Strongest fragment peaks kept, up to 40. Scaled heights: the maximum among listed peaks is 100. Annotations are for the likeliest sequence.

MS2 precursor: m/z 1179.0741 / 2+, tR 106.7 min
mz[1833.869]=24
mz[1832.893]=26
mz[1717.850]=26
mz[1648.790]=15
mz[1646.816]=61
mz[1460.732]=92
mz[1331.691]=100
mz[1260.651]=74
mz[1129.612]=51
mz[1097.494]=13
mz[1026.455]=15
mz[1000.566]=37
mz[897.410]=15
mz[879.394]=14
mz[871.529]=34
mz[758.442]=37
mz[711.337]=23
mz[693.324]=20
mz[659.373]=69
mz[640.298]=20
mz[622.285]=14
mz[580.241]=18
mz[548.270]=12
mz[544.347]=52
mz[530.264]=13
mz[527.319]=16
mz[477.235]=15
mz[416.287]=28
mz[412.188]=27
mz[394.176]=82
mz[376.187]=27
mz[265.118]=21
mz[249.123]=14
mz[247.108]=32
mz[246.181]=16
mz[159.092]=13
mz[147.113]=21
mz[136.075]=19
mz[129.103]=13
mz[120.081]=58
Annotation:
mz,ion
147.113,y1
246.181,y2
416.287,y4
544.347,y5
659.373,y6
758.442,y7
871.529,y8
1000.566,y9
1129.612,y10
1260.651,y11
1331.691,y12
1460.732,y13
1646.816,y14
1717.850,y15
1832.893,y16
265.118,b2
412.188,b3
640.298,b5
711.337,b6
897.410,b7
1026.455,b8
1097.494,b9
129.103,y1-H2O
527.319,y5-NH3
247.108,b2-H2O
394.176,b3-H2O
622.285,b5-H2O
693.324,b6-H2O
249.123,internal TF
376.187,internal FLD
477.235,internal TFLD
120.081,imm. F
136.075,imm. Y
159.092,imm. W
First choice: YTFLDAWEAMEELVDQGLVK (99%)
Formula: C108H161N23O34S; Theoretical neutral mass: 2356.1297 Da; Mass error: +1.7 ppm; Bond coverage: 17 of 19; Precursor neutral mass: 2356.134 Da

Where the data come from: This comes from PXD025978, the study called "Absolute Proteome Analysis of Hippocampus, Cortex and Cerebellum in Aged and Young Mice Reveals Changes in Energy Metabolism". Derived from Mus musculus. Recorded for this sample: strain: C57BL/10J; extract: SDS lysate, MED FASP LysC and trypsin digest. Enzyme used for proteolysis: trypsin. The fragmentation method was HCD, and the measurements were made on Q Exactive HF.